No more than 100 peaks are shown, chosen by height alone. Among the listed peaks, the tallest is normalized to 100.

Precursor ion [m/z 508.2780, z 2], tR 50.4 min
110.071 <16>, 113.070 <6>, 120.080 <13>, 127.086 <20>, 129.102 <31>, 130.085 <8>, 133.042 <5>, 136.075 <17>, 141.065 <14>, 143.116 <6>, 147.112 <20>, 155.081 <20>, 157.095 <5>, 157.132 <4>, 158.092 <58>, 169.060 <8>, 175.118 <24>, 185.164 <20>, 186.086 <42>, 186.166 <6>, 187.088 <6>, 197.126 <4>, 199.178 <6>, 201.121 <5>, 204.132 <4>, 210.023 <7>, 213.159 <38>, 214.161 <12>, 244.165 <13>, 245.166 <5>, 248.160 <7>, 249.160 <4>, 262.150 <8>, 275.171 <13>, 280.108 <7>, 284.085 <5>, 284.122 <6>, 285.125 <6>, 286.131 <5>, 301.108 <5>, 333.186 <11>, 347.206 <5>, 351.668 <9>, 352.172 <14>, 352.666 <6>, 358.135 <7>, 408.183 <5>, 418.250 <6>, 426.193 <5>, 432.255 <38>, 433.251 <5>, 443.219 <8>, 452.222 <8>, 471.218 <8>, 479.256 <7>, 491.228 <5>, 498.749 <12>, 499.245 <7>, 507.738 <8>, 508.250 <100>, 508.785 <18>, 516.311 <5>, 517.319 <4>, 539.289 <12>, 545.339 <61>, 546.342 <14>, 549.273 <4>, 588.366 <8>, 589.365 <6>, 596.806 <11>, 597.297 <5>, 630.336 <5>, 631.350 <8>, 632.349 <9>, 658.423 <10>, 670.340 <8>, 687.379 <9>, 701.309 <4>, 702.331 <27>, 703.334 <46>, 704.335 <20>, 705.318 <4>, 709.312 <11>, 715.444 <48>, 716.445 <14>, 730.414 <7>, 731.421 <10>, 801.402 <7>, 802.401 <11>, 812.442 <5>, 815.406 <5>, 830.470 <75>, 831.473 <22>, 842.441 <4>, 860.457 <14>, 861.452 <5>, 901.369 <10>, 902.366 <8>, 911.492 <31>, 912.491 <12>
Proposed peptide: NADGLIVASR (99%)
Elemental formula: C42H74N14O15
Calculated mass: 1014.5458 Da
Mass error: -4.3 ppm
Share of listed intensity explained: 33%
Backbone bonds with an ion: 8 of 9
Species: Cricetulus griseus
Peak labels: 830.470 [y8], 545.339 [y5], 158.092 [a2], 715.444 [y7], 186.086 [b2], 432.255 [y4], 175.118 [y1], 831.473 [y8+i], 716.445 [y7+i], 546.342 [y5+i], 333.186 [y3], 658.423 [y6], 262.150 [y2], 169.060 [b2-NH3], 471.218 [b5], 358.135 [b4], 187.088 [b2+i], 284.085 [b3-NH3]

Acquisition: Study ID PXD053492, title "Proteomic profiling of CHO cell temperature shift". The sample was prepared from Cricetulus griseus. Recorded for this sample: strain: CHO-K1 (monoclonal antibody producing); material: cells; medium: SFM-II; treatment: temperature shift to 31 °C. Enzyme used for proteolysis: trypsin. Fragment spectra were generated by HCD and measured on Orbitrap Eclipse.